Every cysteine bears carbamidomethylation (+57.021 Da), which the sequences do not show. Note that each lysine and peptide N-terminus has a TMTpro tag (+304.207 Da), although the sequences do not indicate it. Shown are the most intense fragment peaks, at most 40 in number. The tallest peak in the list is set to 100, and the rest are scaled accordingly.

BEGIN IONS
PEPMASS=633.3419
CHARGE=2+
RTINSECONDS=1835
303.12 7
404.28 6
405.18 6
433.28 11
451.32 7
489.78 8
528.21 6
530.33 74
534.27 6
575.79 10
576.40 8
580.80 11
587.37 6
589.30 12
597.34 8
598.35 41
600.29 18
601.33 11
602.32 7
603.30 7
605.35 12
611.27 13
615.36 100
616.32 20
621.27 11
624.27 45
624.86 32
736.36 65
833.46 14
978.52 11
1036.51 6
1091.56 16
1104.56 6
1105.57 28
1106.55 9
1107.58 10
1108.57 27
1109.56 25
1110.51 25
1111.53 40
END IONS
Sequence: QSTDNQIR
Confidence: almost certain, 99%
Elemental formula: C45[13C]7H89N15[15N]2O19
Matched intensity: 32%
Protein's organism: Streptomyces formicae
Marked peaks: b1 at 433.28 | y4 at 530.33 | b3-H2O at 603.30 | b3 at 621.27 | precursor-H2O 2+ at 624.27 | b4 at 736.36 | y7 at 833.46 | b6 at 978.52 | b7 at 1091.56

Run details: Species: Streptomyces formicae. Sample details: material: whole-cell biomass; medium: SFM agar; time: 5 days growth. Peptides were produced with trypsin as the protease. The instrument in this experiment was Orbitrap Eclipse; ions were fragmented by CID. Fragments were measured at unit resolution, so match them within 0.5 m/z.